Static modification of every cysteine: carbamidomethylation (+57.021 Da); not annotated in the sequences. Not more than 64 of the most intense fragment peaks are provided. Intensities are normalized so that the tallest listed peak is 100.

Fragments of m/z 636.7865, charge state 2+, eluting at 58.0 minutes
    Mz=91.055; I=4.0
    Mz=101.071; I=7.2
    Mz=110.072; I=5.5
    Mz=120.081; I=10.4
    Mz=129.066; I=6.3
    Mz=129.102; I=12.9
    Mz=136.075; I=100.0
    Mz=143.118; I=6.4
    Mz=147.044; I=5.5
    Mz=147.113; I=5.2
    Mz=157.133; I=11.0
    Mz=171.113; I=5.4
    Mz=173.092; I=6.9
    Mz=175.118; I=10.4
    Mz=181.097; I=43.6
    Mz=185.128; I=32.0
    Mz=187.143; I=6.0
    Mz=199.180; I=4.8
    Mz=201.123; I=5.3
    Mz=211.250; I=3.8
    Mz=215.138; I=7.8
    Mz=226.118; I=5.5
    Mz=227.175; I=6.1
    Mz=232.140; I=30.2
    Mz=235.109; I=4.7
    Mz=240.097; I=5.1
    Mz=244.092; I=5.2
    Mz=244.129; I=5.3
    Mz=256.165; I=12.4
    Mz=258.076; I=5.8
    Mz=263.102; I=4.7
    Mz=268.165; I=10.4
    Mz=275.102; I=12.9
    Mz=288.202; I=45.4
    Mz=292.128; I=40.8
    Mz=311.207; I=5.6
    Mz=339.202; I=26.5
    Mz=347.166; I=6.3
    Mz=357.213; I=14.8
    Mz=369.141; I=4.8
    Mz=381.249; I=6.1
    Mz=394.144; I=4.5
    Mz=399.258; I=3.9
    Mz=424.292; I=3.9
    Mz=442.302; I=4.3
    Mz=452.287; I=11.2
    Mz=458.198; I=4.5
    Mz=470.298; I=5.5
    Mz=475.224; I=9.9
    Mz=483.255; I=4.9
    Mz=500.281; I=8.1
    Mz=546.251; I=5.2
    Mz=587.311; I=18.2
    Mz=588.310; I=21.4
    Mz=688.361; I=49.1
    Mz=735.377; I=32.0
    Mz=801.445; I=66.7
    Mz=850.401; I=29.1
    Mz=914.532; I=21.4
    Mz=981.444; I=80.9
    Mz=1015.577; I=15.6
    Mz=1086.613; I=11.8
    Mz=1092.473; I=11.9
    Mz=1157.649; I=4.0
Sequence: YQMDFLQDGR
ID confidence: 0.99
Precursor error: -1.6 ppm
Intensity explained: 44%
Species: Mus musculus
Observed mass: 1271.558 Da
Residues whose order the peaks leave open: Y1-Q2
Annotated peaks: 175.118 = y(1), 232.140 = y(2), 347.166 = y(3), 475.224 = y(4), 588.310 = y(5), 735.377 = y(6), 850.401 = y(7), 981.444 = y(8), 292.128 = b(2), 458.198 = y(4)-NH3, 1092.473 = y(9)-NH3, 546.251 = y(9)-H2O++, 275.102 = b(2)-NH3, 235.109 = int(DF-CO), 244.092 = int(QD), 263.102 = int(DF), 394.144 = int(MDF), 101.071 = imm. Q, 120.081 = imm. F, 136.075 = imm. Y
Probably co-isolated: IAATILTSPDLR, charge 2, m/z 635.87; its peaks: 185.128 = b(2), 256.165 = b(3), 288.202 = y(2), 357.213 = b(4), 470.298 = b(5), 500.281 = y(4), 587.311 = y(5), 688.361 = y(6), 801.445 = y(7), 914.532 = y(8), 1015.577 = y(9), 1086.613 = y(10), 1157.649 = y(11)

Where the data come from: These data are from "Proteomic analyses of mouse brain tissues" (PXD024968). Sample origin: Mus musculus. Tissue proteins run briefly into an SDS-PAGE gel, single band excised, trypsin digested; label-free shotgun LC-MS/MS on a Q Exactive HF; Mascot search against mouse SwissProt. Proteins were proteolysed with trypsin. Instrument: Q Exactive HF, HCD.